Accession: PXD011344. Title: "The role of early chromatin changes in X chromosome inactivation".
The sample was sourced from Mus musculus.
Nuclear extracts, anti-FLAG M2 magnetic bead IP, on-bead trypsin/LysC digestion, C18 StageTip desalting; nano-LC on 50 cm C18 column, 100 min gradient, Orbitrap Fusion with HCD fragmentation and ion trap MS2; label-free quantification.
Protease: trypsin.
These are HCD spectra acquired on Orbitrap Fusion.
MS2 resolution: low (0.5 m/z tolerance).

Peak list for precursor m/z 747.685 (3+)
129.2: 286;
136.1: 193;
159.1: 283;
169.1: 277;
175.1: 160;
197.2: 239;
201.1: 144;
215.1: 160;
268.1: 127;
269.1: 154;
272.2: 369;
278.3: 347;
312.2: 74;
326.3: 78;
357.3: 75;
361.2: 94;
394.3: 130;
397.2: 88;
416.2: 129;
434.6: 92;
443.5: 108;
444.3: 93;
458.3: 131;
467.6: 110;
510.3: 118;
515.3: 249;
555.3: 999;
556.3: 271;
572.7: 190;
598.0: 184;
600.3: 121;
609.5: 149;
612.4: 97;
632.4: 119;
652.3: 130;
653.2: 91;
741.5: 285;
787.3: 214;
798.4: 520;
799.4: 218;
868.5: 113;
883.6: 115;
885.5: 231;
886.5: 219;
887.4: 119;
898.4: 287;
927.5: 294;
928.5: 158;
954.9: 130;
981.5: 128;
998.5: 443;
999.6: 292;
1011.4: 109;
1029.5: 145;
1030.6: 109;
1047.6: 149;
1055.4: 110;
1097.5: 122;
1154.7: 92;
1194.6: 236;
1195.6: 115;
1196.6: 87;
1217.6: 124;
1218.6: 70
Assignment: MHFVHC(diox)FLPVAEGWPGEPR - good
Modifications: dioxidation on C6; Theoretical neutral mass: 2240.0295 Da; Explained intensity: 62%; From protein: Unconventional myosin-XVIIIa (Myo18a, Q9JMH9)
Labelled peaks:
* 159.1 = Imm-W
* 175.1 = y1
* 201.1 = y3^2
* 269.1 = b2
* 272.2 = y2
* 278.3 = y5^2
* 394.3 = b6^2
* 416.2 = b3
* 458.3 = y4
* 515.3 = b4
* 555.3 = y5
* 556.3 = y5 13C
* 572.7 = b9^2
* 598.0 = y11^2
* 652.3 = b5
* 741.5 = y6
* 787.3 = b6
* 798.4 = y7
* 799.4 = y7 13C
* 883.6 = b15-H2O^2
* 927.5 = y8
* 928.5 = y8 13C
* 998.5 = y9
* 999.6 = y9 13C
* 1029.5 = b8-H2O
* 1030.6 = b8-H2O 13C
* 1047.6 = b8
* 1055.4 = y18^2
* 1097.5 = y10
* 1194.6 = y11
* 1195.6 = y11 13C